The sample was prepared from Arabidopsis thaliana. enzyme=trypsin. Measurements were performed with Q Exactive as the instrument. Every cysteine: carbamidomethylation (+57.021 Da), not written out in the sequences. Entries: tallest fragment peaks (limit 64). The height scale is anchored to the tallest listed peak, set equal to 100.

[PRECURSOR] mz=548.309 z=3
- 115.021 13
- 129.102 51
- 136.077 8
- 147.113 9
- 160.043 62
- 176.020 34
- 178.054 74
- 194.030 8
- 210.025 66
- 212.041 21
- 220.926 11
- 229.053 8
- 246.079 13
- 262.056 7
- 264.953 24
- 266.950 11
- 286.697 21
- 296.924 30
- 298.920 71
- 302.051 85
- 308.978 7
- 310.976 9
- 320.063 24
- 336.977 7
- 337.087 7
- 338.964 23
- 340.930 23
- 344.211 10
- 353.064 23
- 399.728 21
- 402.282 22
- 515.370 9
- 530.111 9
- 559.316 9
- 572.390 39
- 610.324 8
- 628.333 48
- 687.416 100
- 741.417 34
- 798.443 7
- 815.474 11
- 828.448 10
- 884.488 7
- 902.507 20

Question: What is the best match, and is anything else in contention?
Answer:
1. KLQEELSQN(deam)GIVRK	very high, 99%

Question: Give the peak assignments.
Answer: 129.102 = y1-H2O, 147.113 = y1, 286.697 = y5^2, 344.211 = y6^2, 399.728 = y7-NH3^2, 402.282 = y3, 515.370 = y4, 572.390 = y5, 610.324 = b5-H2O, 628.333 = b5, 687.416 = y6, 741.417 = b6, 798.443 = y7-NH3, 815.474 = y7, 828.448 = b7, 884.488 = y8-H2O, 902.507 = y8

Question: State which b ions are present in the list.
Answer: b5, b6 and b7.